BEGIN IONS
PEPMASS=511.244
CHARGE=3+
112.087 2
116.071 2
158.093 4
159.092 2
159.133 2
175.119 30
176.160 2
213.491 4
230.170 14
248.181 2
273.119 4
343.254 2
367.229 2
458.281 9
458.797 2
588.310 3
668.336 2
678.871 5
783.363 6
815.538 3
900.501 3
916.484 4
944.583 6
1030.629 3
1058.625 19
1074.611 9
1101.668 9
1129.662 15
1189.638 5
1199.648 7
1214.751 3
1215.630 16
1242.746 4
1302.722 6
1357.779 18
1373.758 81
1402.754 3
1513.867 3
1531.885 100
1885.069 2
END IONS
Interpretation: [TMT6plex]-HWDDVVC[Carbamidomethyl]ESR
ID confidence: 90%
Modified residues: a TMT 6/10/11-plex tag on the N-terminus and carbamidomethylation on C7
Monoisotopic mass: 1530.7088 Da
Matched intensity: 15%
Bond coverage: 4 of 9
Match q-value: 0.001
Precursor neutral mass: 1530.710 Da
Fragment assignments: 175.119: y1, 367.229: b1, 668.336: b3, 783.363: b4, 158.093: y1-NH3, 112.087: R-NH3 immonium, 159.092: W immonium, 230.170: whole tag

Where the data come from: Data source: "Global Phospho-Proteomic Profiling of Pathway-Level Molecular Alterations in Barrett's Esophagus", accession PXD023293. The sample was taken from Homo sapiens. Sample details: material: esophageal biopsy; multiplexed: Barrett's esophagus, paired adjacent normal and non-Barrett's control biopsies. The proteins underwent trypsin digestion. Instrument of acquisition: Q Exactive HF-X. The software merged each recognised isotope cluster into one peak at charge 1.